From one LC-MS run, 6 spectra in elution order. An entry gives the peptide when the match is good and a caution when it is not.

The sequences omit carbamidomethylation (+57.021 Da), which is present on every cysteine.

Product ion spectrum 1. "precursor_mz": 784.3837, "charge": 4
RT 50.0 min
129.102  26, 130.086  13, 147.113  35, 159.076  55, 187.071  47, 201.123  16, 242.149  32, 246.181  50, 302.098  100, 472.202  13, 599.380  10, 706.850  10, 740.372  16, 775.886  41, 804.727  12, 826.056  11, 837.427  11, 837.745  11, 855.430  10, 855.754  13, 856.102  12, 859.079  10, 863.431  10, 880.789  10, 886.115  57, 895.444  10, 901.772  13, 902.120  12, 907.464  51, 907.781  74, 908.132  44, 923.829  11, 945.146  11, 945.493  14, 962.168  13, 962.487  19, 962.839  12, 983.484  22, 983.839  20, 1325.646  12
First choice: DADIGVAEAERDAGIREAECKKEM[+15.9949]LDVK (confidence 90%)
Annotated peaks:
| m/z | ion |
|---|---|
| 129.10 | y1-H2O |
| 130.09 | y1-NH3 |
| 147.11 | y1 |
| 159.08 | a2 |
| 187.07 | b2 |
| 242.15 | AGI internal |
| 246.18 | y2 |
| 302.10 | b3 |
| 472.20 | b5 |
| 945.15 | y25+++ |
| 983.48 | y26+++ |

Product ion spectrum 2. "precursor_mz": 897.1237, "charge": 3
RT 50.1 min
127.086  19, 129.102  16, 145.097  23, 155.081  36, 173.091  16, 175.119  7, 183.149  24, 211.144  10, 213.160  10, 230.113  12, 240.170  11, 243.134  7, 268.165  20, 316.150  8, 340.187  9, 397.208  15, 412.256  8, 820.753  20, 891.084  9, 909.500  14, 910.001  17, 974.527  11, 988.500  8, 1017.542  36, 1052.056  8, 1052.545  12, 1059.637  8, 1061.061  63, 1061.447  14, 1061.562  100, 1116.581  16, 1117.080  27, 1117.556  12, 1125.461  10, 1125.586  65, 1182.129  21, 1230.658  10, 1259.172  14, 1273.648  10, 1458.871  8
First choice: TAGPLESSETEEASQLKERLEKEK (confidence 60%); or none of these (confidence 40%)
Annotated peaks:
| m/z | ion |
|---|---|
| 129.10 | y1-H2O |
| 145.10 | a2 |
| 155.08 | b2-H2O |
| 173.09 | b2 |
| 230.11 | b3 |
| 820.75 | y21+++ |
| 909.50 | y15++ |
| 910.00 | y15++ M+1 |
| 1059.64 | y8 |

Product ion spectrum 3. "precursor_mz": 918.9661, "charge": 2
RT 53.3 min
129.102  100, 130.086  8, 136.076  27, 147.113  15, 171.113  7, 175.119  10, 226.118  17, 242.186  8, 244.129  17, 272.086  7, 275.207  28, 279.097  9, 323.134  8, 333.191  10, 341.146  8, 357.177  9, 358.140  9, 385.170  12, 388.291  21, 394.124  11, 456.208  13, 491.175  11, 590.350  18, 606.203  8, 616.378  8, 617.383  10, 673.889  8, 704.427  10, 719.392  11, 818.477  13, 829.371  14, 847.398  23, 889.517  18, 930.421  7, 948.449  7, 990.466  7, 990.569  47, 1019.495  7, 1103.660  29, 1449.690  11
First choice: [-17.0265]-QTYDDKLTAVESDLKK (confidence 99%)
Annotated peaks:
| m/z | ion |
|---|---|
| 129.10 | y1-H2O |
| 130.09 | y1-NH3 |
| 136.08 | imm Y |
| 147.11 | y1 |
| 275.21 | y2 |
| 358.14 | b3-H2O |
| 388.29 | y3 |
| 394.12 | YDD internal |
| 491.18 | b4 |
| 590.35 | y5 |
| 606.20 | b5 |
| 673.89 | y12++ |
| 719.39 | y6 |
| 829.37 | b7-H2O |
| 930.42 | b8-H2O |

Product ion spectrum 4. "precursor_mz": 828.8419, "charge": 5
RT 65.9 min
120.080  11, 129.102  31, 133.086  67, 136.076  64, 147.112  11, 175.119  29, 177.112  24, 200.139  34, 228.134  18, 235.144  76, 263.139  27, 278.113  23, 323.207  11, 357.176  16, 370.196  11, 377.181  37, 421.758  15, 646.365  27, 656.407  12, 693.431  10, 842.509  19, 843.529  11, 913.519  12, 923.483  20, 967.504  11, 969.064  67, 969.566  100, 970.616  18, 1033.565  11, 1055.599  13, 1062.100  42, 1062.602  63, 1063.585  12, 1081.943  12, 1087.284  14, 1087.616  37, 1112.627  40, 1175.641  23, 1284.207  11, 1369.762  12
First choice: VYNIEFNPPKTVGIDDLTGEPLIQREDDKPETVIKR picked at isotope +1 (confidence 60%); or none of these (confidence 40%)
Annotated peaks:
| m/z | ion |
|---|---|
| 120.08 | imm F |
| 136.08 | imm Y |
| 175.12 | y1 |
| 200.14 | y3-NH3++ |
| 235.14 | a2 |
| 263.14 | b2 |
| 323.21 | PPK internal |
| 357.18 | NIE internal |
| 377.18 | b3 |
| 421.76 | y7++ |
| 646.37 | y16+++ |
| 842.51 | y7 |
| 1033.57 | y17++ |

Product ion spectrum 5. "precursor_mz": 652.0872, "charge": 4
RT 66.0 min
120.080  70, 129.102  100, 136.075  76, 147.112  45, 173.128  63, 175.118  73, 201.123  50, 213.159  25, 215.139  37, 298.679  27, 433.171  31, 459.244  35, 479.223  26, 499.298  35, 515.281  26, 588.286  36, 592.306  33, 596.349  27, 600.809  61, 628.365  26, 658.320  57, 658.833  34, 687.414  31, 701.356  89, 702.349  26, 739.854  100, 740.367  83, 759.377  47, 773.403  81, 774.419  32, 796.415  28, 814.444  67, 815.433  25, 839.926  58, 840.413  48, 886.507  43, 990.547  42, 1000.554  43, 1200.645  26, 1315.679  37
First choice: GEKSGIEILSLYDAENLGKEHFR (confidence 99%)
Annotated peaks:
| m/z | ion |
|---|---|
| 120.08 | imm F |
| 136.08 | imm Y |
| 173.13 | LS-CO internal |
| 175.12 | y1 |
| 201.12 | LS internal |
| 459.24 | y3 |
| 588.29 | y4 |
| 592.31 | y10-NH3++ |
| 600.81 | y10++ |
| 658.32 | y11++ |
| 701.36 | b7 |
| 739.85 | y12++ |
| 773.40 | y6 |
| 796.42 | b8-H2O |
| 814.44 | b8 |
| 839.93 | y14++ |
| 886.51 | y7 |

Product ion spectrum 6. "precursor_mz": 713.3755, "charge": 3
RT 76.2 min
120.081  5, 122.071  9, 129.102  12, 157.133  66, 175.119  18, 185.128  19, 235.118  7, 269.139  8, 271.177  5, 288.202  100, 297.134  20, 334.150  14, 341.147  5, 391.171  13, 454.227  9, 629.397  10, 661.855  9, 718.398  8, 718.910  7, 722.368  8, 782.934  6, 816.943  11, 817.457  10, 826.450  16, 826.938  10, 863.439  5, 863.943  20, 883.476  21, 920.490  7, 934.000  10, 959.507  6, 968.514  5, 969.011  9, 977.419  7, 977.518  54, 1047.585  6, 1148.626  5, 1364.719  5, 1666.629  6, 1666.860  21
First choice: AISTNSELSTFRSDILDLR (confidence 90%)
Annotated peaks:
| m/z | ion |
|---|---|
| 120.08 | imm F |
| 157.13 | a2 |
| 175.12 | y1 |
| 185.13 | b2 |
| 271.18 | y2-NH3 |
| 288.20 | y2 |
| 629.40 | y5 |
| 661.86 | y11++ |
| 718.40 | y12++ |

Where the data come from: Sample source (organism): Homo sapiens. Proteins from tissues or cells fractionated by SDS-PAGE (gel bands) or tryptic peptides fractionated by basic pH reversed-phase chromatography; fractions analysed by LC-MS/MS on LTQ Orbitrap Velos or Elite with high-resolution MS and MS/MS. Sample conditions: clinical group: histologically normal; time: fetal; material: gut; extract: basic reversed-phase peptide fractionation; method: basic reversed-phase fractionation, LTQ Orbitrap Elite; fraction: 19. Peptides were produced with trypsin as the protease. Frag. method: HCD.